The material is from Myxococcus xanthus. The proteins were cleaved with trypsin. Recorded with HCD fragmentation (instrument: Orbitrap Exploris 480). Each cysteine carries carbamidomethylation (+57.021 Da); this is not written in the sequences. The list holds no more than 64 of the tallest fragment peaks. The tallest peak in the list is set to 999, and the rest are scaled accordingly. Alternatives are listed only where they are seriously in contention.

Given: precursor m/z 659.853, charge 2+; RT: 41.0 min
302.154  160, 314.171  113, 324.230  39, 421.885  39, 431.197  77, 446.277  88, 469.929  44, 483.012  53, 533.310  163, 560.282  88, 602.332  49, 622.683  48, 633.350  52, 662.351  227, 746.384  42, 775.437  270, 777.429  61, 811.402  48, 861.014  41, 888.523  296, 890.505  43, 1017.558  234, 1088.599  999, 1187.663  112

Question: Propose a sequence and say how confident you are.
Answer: MVAELLESWLK - 90%

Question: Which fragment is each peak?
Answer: b3 at 302.154 | int AEL at 314.171 | b4 at 431.197 | y3 at 446.277 | y4 at 533.310 | y5 at 662.351 | y6 at 775.437 | y7 at 888.523 | y8 at 1017.558 | y9 at 1088.599 | y10 at 1187.663

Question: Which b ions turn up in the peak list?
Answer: b3 and b4.

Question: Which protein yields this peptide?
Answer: Serine/threonine kinase Pkn14 (pkn14, Q93NE3), residues 396 to 406 (not unique: other genes encoding it, 1).

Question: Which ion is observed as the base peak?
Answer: Peak m/z 1088.599 -> y9: the last 9 residues (AELLESWLK), charge 1+.